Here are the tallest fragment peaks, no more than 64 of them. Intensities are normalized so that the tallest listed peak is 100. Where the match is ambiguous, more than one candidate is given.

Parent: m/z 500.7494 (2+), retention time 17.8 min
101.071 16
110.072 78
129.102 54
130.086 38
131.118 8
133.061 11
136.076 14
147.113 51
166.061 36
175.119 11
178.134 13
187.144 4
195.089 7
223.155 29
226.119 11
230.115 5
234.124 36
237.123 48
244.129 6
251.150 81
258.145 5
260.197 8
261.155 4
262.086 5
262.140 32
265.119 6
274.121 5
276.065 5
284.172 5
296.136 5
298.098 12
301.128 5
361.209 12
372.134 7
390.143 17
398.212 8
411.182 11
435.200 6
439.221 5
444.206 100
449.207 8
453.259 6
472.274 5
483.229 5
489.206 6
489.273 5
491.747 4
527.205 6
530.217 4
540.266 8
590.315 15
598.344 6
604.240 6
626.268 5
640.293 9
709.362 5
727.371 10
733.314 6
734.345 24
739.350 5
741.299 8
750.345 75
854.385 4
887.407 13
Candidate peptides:
* LHC(cam)TQVDK (prob. 99%)
Calculated mass: 999.4808 Da
Precursor error: +3.5 ppm
Backbone bonds with an ion: 6 of 7
Observed mass: 999.484 Da
Order taken from the database: T4-Q5
Labelled peaks: imm. Q 101.071; imm. H 110.072; y(1)-H2O 129.102; y(1)-NH3 130.086; y(1) 147.113; a(2) 223.155; int TQ 230.115; y(2)-H2O 244.129; b(2) 251.150; int C(cam)T 262.086; y(2) 262.140; int HC(cam) 298.098; y(3) 361.209; int C(cam)TQ-H2O 372.134; int C(cam)TQ 390.143; b(3) 411.182; y(7)-H2O^2 435.200; y(7)^2 444.206; parent-H2O^2 491.747; int HC(cam)TQ 527.205; y(5) 590.315; b(5) 640.293; y(6)-NH3 733.314; b(6) 739.350; y(6) 750.345; b(7) 854.385; y(7) 887.407

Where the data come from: The sample originates from Homo sapiens. Recorded for this sample: material: cell line; strain: OVISE. Peptides were produced with trypsin as the protease. Note that fragmentation was by HCD.